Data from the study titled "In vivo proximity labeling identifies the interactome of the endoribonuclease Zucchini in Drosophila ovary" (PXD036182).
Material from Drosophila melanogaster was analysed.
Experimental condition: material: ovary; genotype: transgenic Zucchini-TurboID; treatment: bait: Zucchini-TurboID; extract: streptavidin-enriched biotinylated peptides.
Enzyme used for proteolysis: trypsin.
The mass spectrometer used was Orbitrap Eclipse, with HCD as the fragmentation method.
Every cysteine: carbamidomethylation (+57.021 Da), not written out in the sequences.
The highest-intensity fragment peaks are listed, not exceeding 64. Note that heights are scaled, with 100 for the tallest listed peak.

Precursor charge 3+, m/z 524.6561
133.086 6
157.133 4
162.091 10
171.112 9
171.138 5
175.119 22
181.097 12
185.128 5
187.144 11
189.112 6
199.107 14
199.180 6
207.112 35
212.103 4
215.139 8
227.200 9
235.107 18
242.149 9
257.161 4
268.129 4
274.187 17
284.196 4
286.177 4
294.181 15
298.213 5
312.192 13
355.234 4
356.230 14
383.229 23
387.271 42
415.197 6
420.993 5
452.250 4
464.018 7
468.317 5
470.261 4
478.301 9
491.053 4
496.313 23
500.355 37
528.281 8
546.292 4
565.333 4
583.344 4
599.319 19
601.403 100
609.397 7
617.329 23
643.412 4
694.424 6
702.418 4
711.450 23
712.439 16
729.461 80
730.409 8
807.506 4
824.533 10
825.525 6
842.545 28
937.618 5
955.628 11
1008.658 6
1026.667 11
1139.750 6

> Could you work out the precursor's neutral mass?
Result 1570.946 Da; calc: (m/z − 1.00728) × 3.

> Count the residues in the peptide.
Residue count: 14.

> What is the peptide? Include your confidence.
FSPTIALLQTLLVR (99%)

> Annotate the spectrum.
157.133 is int. IA-CO, 171.112 is int. PT-CO, 175.119 is y1, 181.097 is int. PT-H2O, 185.128 is int. IA, 187.144 is int. TI-CO, 199.107 is int. PT, 207.112 is a2, 215.139 is int. TI, 235.107 is b2, 242.149 is int. LQ, 257.161 is y2-NH3, 274.187 is y2, 286.177 is int. TIA, 294.181 is int. PTI-H2O, 298.213 is int. IAL, 312.192 is int. PTI, 355.234 is int. LLQ, 356.230 is y6-H2O++, 383.229 is int. PTIA, 387.271 is y3, 415.197 is b4-H2O, 496.313 is int. PTIAL, 500.355 is y4, 528.281 is b5-H2O, 546.292 is b5, 599.319 is b6-H2O, 601.403 is y5, 609.397 is int. PTIALL, 617.329 is b6, 702.418 is a7, 711.450 is y6-H2O, 712.439 is y6-NH3, 729.461 is y6, 730.409 is b7, 824.533 is y7-H2O, 825.525 is y7-NH3, 842.545 is y7, 937.618 is y8-H2O, 955.628 is y8, 1008.658 is y9-H2O, 1026.667 is y9, 1139.750 is y10

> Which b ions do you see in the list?
b2, b5, b6 and b7.

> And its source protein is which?
IP19154p (CG4009-RA, B5RJI8), residues 307 to 320; the same sequence is also encoded elsewhere (other genes: 1).

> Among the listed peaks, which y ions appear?
y1, y2, y3, y4, y5, y6, y7, y8, y9 and y10.